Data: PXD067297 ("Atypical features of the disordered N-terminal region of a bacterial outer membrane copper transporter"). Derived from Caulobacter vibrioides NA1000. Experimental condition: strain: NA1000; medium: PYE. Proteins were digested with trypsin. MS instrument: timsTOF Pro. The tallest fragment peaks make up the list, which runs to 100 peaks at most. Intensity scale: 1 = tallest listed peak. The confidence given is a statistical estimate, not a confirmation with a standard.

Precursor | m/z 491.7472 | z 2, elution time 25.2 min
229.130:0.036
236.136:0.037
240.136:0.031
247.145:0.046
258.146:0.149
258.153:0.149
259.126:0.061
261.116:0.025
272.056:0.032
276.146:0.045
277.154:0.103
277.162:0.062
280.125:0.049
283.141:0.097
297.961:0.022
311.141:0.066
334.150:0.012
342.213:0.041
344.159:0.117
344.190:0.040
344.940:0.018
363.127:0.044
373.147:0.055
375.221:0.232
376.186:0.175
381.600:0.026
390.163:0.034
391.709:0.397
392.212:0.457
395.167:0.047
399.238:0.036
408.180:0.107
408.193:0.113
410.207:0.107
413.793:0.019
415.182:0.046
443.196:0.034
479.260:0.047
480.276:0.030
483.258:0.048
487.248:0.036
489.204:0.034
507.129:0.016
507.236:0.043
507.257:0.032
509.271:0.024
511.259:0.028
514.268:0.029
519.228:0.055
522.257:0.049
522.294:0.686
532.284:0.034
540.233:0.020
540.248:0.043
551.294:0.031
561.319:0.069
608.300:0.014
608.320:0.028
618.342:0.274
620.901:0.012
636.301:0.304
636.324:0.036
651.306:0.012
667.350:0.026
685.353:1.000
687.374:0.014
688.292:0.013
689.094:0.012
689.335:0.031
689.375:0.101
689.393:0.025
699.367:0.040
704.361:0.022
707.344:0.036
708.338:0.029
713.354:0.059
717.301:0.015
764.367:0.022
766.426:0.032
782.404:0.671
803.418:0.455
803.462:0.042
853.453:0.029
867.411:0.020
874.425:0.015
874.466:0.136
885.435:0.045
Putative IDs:
* EAPYFVEK (99%)
Error: -0.9 ppm; Backbone bonds with an ion: 6 of 7; Species: Caulobacter vibrioides; Observed mass: 981.480 Da; Residues the ladder does not order: E7-K8
Labelled peaks: 685.353 -> y5, 522.294 -> y4, 782.404 -> y6, 391.709 -> y6++, 636.301 -> int. PYFVE, 375.221 -> y3, 376.186 -> int. FVE, 258.146 -> y2-H2O, 408.193 -> int. PYF, 410.207 -> int. YFV, 311.141 -> int. YF, 259.126 -> y2-NH3, 280.125 -> b3-H2O, 247.145 -> int. FV, 707.344 -> b6, 443.196 -> b4-H2O, 507.257 -> int. PYFV, 689.335 -> b6-H2O, 853.453 -> y7, 667.350 -> y5-H2O